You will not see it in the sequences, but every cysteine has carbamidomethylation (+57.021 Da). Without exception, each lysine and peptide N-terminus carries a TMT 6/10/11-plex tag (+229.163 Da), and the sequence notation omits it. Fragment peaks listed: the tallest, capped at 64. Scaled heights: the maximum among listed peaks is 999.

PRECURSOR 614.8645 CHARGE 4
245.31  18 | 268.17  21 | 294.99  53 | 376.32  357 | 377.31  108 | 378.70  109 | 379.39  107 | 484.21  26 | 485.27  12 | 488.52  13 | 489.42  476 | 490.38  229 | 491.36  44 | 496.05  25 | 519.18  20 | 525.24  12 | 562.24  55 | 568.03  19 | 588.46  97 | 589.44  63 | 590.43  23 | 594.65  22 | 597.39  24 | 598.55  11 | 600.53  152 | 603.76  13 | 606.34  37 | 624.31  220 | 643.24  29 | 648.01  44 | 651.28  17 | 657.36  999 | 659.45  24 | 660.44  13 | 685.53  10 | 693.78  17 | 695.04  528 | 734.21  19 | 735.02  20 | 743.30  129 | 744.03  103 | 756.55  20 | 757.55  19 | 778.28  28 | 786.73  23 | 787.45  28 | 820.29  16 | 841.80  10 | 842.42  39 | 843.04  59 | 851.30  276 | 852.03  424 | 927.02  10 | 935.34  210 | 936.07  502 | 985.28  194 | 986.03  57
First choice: GFPVLLHYQTVSEPAVIK
Confidence: confident
PTMs: only the fixed ones; Calculated mass: 2455.4245 Da; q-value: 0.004; Protein match: HBS1-like protein (HBS1L, Q9Y450); Protein positions: 597-614
Annotated peaks: y3(2+) = 294.99; y1 = 376.32; y1 13C = 377.31; y5(2+) = 378.70; y2 = 489.42; y3 = 588.46; y4 = 659.45; y4 13C = 660.44; b11(2+) or b5 = 743.30; y5 = 756.55; b12(2+) = 786.73; b13(2+) = 851.30; b15(2+) = 935.34

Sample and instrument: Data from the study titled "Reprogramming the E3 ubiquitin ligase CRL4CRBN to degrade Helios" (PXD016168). Sample from Homo sapiens. Sample details: run type: fraction series; strain: Jurkat; material: cells; health: T-cell acute lymphoblastic leukemia cell line; time: 4 hours; tmt channels: vehicle (DMSO) x3, ALV1 1 µM, ALV2 1 µM; fraction: 5. The protease used was trypsin. How were the spectra acquired? On Orbitrap Fusion Lumos, using CID. Fragment m/z values are accurate only to about 0.5.